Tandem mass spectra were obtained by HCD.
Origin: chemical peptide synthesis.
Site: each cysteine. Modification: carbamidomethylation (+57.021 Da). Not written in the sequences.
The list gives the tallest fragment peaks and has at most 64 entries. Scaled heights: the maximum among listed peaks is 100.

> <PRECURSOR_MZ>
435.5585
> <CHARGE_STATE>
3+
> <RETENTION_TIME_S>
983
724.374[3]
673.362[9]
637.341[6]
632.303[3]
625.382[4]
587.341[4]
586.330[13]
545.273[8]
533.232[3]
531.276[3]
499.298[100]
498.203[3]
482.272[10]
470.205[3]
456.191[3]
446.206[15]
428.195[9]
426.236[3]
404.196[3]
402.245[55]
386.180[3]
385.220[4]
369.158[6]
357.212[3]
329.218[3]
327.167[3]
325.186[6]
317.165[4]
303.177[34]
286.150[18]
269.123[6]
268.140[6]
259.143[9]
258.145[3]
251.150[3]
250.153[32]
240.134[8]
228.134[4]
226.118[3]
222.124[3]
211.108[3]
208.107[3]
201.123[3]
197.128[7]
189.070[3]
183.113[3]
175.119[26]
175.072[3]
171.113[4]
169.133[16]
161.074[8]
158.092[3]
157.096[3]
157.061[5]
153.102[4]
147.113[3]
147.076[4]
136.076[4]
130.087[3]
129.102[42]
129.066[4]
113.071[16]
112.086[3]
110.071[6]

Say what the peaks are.
112.086 is imm(R-NH3), 147.076 is int. SS-CO, 157.061 is int. SS-H2O, 158.092 is y1-NH3, 161.074 is a2, 169.133 is int. PV-CO, 175.072 is int. SS, 175.119 is y1, 189.070 is b2, 197.128 is int. PV, 228.134 is int. VQ, 240.134 is int. KE-H2O, 250.153 is y4²⁺, 258.145 is int. KE, 286.150 is y2-NH3, 303.177 is y2, 317.165 is b3, 325.186 is int. PVQ, 357.212 is int. KEV, 385.220 is y3-NH3, 402.245 is y3, 428.195 is b4-H2O, 446.206 is b4, 482.272 is y4-NH3, 499.298 is y4, 545.273 is b5, 586.330 is y5, 632.303 is b6, 673.362 is y6

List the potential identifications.
GMKEVSSSPVQR - 0.99

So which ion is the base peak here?
Assignment for m/z 499.298: y4, i.e. the last 4 residues (PVQR), charge 1+.

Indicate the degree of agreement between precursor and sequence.
Error in ppm: -1.4 (calculated m/z 435.5591).

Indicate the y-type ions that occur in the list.
y1, y2, y3, y4, y5 and y6.

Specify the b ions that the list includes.
b2, b3, b4, b5 and b6.